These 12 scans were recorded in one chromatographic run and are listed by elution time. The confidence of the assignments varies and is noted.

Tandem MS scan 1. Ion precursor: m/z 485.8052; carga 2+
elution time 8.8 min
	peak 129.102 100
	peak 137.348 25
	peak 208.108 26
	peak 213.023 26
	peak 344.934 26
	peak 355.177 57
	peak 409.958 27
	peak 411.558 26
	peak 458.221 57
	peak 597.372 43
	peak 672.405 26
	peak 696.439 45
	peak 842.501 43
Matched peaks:
129.102  y1-18
597.372  b7
672.405  y7
696.439  b8
842.501  y9
Proposed peptides: {"KGLGGALVQK": "probable, 90%"}
Modified residues: none | Precursor mass error: -1.3 ppm | Share of listed intensity explained: 49% | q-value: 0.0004 | Source protein: N-acetyltransferase (CPZ25_003775, A0A4P9C797)

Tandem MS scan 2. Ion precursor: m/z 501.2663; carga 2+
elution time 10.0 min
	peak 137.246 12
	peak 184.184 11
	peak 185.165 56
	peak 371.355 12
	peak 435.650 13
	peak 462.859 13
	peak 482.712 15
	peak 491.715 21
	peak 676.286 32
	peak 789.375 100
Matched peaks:
185.165  a2
676.286  y5
789.375  y6
Proposed peptides: {"VILEDQER": "probable, 90%"}
Modified residues: none | Precursor mass error: -0.9 ppm | Share of listed intensity explained: 66% | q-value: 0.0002 | Source protein: Nuclease SbcCD subunit D (sbcD, A0A4V1GM64)

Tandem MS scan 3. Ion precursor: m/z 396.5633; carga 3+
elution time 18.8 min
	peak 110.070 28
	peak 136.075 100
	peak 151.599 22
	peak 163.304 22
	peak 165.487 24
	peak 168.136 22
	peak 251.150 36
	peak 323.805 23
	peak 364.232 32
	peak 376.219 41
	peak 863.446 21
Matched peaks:
110.070  imm. H
136.075  imm. Y
251.150  b2
364.232  b3
376.219  y4
Proposed peptides: {"IHLLAYTTGAK": "probable, 90%"}
Modified residues: none | Precursor mass error: -2.5 ppm | Share of listed intensity explained: 64% | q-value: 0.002 | Source protein: Vitamin B12-dependent ribonucleotide reductase (CPZ25_002855, A0A4P9C4M6)

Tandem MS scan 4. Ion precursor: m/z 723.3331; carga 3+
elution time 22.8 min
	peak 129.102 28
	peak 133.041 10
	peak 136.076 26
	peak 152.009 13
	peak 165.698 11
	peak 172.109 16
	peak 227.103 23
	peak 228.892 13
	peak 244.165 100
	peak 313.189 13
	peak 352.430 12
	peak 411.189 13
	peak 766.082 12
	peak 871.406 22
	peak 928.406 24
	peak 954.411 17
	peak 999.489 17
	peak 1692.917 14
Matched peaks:
129.102  y1-18
136.076  imm. Y
172.109  a2
227.103  int. PE
244.165  y2
313.189  b3
411.189  b4-17
928.406  y15^2+
954.411  b16-17^2+
999.489  y9
Proposed peptides: {"QAIDYYYDHPEESVVDPK": "possible, 60%"}

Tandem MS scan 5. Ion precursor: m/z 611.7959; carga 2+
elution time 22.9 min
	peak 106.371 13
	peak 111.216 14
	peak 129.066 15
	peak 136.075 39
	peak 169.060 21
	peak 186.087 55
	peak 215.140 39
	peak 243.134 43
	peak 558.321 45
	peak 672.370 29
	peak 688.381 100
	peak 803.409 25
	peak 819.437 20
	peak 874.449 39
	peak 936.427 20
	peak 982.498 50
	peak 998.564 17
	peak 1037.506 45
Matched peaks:
136.075  imm. Y
169.060  b2-17
186.087  b2
688.381  y6
803.409  y7
874.449  y8
1037.506  y9
Proposed peptides: {"GQYADPCSIIR": "probable, 90%"}
Modified residues: none | Precursor mass error: -3.2 ppm | Share of listed intensity explained: 52% | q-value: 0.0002 | Source protein: Isocitrate/isopropylmalate dehydrogenase family protein (CPZ25_000985, A0A4P9C3U4)

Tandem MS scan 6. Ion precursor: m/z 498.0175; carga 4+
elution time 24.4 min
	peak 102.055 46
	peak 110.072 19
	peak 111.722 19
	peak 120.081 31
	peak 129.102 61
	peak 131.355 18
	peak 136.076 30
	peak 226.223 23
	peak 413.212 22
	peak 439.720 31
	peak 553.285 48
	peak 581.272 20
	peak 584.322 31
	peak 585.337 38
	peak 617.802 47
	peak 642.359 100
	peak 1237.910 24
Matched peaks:
102.055  imm. E
110.072  imm. H
120.081  imm. F
129.102  y1-18
136.076  imm. Y
439.720  b8^2+
553.285  b10^2+
581.272  b5
585.337  y4
617.802  b11^2+
642.359  y5
Proposed peptides: {"KEGEHPLSINELGFYKK": "probable, 90%"}
Modified residues: none | Precursor mass error: +2.1 ppm | Share of listed intensity explained: 77% | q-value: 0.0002 | Source protein: 4Fe-4S dicluster domain-containing protein (CPZ25_017170, A0A4P9CDH4)

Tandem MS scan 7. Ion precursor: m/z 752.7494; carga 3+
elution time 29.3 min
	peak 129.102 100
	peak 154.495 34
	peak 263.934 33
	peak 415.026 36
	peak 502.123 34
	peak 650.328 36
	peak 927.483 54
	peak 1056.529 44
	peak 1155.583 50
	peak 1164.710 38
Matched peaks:
129.102  y1-18
927.483  y9
1056.529  y10
1155.583  y11
Proposed peptides: {"AKLTLVSSTSIVEGGAHDVMLK": "possible, 60%"}

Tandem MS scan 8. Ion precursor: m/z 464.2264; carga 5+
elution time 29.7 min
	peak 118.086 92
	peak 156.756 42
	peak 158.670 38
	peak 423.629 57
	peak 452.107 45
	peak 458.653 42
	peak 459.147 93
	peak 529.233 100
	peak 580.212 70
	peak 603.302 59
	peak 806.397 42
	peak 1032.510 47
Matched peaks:
529.233  y9^2+
603.302  y5
Proposed peptides: {"QFKSEDAVEIIAMDHSFHGR": "possible, 60%"}

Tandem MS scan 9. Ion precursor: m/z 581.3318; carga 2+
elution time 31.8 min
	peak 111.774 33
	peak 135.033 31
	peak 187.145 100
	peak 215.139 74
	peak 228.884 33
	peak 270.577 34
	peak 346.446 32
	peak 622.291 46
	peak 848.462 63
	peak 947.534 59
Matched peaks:
187.145  a2
215.139  b2
622.291  y6
848.462  y8
947.534  y9
Proposed peptides: {"TIVLLEAMSGK": "probable, 90%"}
Modified residues: none | Precursor mass error: +1.3 ppm | Share of listed intensity explained: 68% | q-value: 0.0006 | Source protein: Probable endonuclease 4 (nfo, A0A4P9CAI3)

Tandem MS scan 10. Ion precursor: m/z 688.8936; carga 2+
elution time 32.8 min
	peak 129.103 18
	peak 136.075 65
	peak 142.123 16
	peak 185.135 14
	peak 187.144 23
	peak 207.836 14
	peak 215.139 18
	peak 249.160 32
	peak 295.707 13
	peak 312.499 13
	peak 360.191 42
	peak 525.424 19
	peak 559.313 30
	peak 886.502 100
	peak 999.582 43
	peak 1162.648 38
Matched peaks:
129.103  y1-18
136.075  imm. Y
187.144  a2
215.139  b2
360.191  b3-18
559.313  y5
886.502  y8
999.582  y9
1162.648  y10
Proposed peptides: {"LTYIDVINQGLK": "probable, 90%"}
Modified residues: none | Precursor mass error: +1.1 ppm | Share of listed intensity explained: 76% | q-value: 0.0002 | Source protein: Uridylate kinase (pyrH, A0A2A5TG69)

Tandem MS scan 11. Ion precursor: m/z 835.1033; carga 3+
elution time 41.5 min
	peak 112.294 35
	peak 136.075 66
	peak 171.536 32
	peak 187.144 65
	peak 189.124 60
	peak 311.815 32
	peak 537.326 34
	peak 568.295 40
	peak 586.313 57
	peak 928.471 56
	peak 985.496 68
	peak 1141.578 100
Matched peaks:
136.075  imm. Y
187.144  a2
189.124  y2
568.295  b5-18
586.313  b5
928.471  y8
985.496  y9
1141.578  y11
Proposed peptides: {"TIEELVGTTVGYVGVGPDREELAV": "possible, 60%"}

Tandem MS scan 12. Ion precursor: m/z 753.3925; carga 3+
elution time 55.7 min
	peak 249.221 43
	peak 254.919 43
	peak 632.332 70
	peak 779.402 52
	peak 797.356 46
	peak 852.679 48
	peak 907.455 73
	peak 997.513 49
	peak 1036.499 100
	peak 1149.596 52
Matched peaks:
632.332  y6
779.402  y7
907.455  y8
1036.499  y9
1149.596  y10
Proposed peptides: {"SLGNGIDPLEIIEQFSADALR": "probable, 90%"}
Modified residues: none | Precursor mass error: -1.5 ppm | Share of listed intensity explained: 60% | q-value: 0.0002 | Source protein: Valine--tRNA ligase (valS, A0A4P9C404)

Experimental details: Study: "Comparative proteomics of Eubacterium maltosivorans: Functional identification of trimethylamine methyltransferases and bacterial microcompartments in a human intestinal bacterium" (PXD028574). The biological source of the sample is Eubacterium maltosivorans. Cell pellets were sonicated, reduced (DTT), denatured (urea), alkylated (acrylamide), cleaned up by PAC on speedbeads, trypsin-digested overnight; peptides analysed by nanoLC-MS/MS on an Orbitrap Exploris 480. Recorded for this sample: material: cells; medium: basal medium with 2.5 g/L peptone and 2.5 g/L yeast extract; time: late exponential phase. Cleavage enzyme: trypsin. Fragment spectra were generated by HCD and measured on Orbitrap Exploris 480.